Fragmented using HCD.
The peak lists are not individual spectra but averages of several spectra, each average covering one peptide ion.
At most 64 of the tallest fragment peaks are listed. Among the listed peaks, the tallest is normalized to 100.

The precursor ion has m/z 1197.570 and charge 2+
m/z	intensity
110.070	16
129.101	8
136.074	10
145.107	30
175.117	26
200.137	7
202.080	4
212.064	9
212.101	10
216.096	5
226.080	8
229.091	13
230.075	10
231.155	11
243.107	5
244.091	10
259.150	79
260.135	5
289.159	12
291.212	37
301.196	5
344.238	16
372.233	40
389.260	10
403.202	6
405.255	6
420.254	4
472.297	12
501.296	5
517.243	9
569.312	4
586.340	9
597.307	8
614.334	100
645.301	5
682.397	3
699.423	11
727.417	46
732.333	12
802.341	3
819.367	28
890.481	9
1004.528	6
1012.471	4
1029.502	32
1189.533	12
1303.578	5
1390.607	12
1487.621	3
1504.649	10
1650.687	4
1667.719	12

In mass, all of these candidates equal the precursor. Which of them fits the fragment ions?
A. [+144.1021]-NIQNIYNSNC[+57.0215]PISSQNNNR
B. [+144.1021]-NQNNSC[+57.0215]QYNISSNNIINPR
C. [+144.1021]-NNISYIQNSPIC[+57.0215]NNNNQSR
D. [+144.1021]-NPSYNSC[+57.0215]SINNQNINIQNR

Candidate A.

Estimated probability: 99%
Labelled peaks: 136.074 [imm(Y)], 145.107 [whole tag], 175.117 [y1], 202.080 [internal-NS], 216.096 [internal-SQ], 229.091 [internal-NN], 231.155 [a1], 243.107 [internal-QN], 259.150 [b1], 289.159 [y2], 344.238 [a2], 372.233 [b2], 403.202 [y3], 472.297 [a3], 517.243 [y4], 586.340 [a4], 597.307 [b4-NH3], 614.334 [b4], 645.301 [y5], 699.423 [a5], 727.417 [b5], 732.333 [y6], 802.341 [y7-NH3], 819.367 [y7], 890.481 [b6], 1004.528 [b7], 1012.471 [y9-NH3], 1029.502 [y9], 1189.533 [y10], 1303.578 [y11], 1390.607 [y12], 1487.621 [y13-NH3], 1504.649 [y13], 1650.687 [y14-NH3], 1667.719 [y14]